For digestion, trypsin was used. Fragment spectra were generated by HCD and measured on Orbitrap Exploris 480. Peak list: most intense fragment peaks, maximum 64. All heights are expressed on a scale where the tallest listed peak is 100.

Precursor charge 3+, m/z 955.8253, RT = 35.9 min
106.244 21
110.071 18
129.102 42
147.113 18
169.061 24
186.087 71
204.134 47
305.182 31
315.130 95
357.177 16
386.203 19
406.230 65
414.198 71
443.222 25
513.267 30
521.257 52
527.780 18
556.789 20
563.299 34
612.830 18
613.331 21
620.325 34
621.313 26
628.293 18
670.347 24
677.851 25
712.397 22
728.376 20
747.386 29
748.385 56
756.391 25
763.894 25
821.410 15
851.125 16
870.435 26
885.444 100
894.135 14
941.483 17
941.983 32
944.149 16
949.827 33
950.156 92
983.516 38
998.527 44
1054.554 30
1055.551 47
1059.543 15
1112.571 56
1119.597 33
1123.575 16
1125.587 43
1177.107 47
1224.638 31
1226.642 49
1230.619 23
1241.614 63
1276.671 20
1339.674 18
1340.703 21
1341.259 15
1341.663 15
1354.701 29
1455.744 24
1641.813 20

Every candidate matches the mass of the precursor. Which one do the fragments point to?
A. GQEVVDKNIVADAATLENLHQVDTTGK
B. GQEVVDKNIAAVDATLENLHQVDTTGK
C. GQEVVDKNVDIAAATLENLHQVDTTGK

Chosen: B (GQEVVDKNIAAVDATLENLHQVDTTGK). b and y ions with a match: 38 for A, 44 for B and 36 for C.

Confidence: very strong, 99%
Peak labels:
  885.44 y8
  315.13 b3
  950.16 p-17^3
  414.20 b4
  186.09 b2
  406.23 y4
  1241.61 y11
  1112.57 y10
  748.39 y7
  521.26 y5
  1226.64 y23^2
  1177.11 y22^2
  1055.55 y20^2
  204.13 y2
  998.53 y9
  1125.59 b11
  129.10 y1-18
  983.52 b9
  620.33 y6
  563.30 b11^2
  949.83 p-18^3
  1119.60 y21^2
  941.98 y18^2
  305.18 y3
  513.27 b5
  1054.55 b10
  1354.70 y12
  747.39 b15-18^2
  870.44 b8
  621.31 y11^2
  443.22 y8^2
  763.89 y14^2
  756.39 b7
  677.85 y12^2
  169.06 b2-17
  670.35 b13^2
  1455.74 y13
  1230.62 b23^2
  1340.70 y25^2
  613.33 b12^2 isotope
  556.79 y10^2
  1641.81 y15
  728.38 y13^2
  386.20 a4
  147.11 y1
  110.07 imm(H)
  628.29 b6
  527.78 b10^2
  612.83 b12^2
  357.18 int(QEV)
  1123.58 b21^2
  1059.54 b20^2
  821.41 y15^2
  894.14 y25^3